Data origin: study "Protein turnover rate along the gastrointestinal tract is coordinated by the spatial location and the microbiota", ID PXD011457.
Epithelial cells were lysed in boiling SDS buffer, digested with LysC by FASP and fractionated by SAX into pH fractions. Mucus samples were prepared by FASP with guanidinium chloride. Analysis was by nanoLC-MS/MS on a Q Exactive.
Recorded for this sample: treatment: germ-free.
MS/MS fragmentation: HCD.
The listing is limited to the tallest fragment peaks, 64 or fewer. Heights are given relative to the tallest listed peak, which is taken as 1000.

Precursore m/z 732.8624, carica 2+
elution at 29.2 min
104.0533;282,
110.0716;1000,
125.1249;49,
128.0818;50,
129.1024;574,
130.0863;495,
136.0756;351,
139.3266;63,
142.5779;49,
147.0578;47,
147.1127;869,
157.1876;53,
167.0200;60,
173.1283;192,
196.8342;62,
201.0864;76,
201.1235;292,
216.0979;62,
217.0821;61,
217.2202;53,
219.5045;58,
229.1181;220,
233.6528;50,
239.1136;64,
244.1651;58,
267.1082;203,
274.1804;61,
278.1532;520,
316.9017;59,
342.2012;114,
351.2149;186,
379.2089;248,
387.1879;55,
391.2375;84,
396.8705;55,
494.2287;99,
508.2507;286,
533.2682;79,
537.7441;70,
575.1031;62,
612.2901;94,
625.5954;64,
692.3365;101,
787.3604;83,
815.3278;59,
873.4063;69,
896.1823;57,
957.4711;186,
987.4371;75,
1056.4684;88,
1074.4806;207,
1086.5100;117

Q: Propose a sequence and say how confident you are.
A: AGIHETTYNSIMK (secure)

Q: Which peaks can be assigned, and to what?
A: immonium M at 104.0533; immonium H at 110.0716; y1-H2O at 129.1024; y1-NH3 at 130.0863; immonium Y at 136.0756; y1 at 147.1127; int SI-CO at 173.1283; int SI at 201.1235; int HE-CO at 239.1136; int HE at 267.1082; y2 at 278.1532; a4 at 351.2149; b4 at 379.2089; y3 at 391.2375; b9++ at 494.2287; b5 at 508.2507; b10++ at 537.7441; y10++ at 612.2901; b7-H2O at 692.3365; b8 at 873.4063; y8 at 957.4711; b10-H2O at 1056.4684; b10 at 1074.4806; y9 at 1086.5100

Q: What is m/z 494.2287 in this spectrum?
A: The ion observed at m/z 494.2287 is b9++. It represents the first 9 residues (AGIHETTYN), charge 2+.

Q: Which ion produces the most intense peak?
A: m/z: 110.0716 | Ion: immonium H | Description: the immonium ion of histidine